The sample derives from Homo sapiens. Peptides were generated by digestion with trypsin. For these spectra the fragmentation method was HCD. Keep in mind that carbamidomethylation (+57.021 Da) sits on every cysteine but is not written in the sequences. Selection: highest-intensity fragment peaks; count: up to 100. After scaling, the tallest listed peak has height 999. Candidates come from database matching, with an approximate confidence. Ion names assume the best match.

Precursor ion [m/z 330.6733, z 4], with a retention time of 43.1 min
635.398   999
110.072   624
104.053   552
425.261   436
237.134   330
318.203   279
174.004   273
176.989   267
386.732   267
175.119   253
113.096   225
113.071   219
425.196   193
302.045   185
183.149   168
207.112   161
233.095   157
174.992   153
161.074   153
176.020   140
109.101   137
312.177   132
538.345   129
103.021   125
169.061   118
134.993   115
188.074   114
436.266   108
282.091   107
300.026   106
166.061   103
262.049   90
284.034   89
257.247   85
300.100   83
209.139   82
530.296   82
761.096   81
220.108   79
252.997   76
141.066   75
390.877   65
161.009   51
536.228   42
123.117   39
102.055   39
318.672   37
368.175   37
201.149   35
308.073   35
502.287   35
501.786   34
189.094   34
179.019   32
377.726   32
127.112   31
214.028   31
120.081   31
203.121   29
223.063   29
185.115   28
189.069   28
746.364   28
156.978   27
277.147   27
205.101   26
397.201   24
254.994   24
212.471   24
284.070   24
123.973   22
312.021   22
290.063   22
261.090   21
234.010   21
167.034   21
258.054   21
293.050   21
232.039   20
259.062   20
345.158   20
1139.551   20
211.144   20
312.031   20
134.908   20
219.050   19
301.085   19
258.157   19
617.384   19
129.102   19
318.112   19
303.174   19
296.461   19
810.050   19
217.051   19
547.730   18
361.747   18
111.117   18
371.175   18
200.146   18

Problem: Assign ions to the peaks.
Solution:
175.119: y1 +R
312.177: y2 +H
425.261: y3 +L
538.345: y4 +I
635.398: y5 +P
318.203: y5^2
212.471: y5^3
386.732: y6^2 +H
258.157: y6^3
436.266: y7^2 +V
501.786: y8^2 +M
530.296: y9^2 +G
261.090: b2 +ME
318.112: b3 +G
300.100: b3-H2O
233.095: a2
161.074: int(GM-CO)
183.149: int(PI-CO)
189.069: int(GM)
209.139: int(VH-CO)
211.144: int(PI)
237.134: int(VH)
368.175: int(MVH)
425.196: int(GMVH)
102.055: imm. E
104.053: imm. M
110.072: imm. H
502.287: y8^2 13C

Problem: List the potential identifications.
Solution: {"MEGMVHPILHR": "99%"}

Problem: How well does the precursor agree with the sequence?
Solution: The error is +0.2 ppm, given a calculated m/z of 330.6732.

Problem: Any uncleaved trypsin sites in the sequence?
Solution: No site was missed.

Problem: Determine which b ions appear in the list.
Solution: b2 and b3.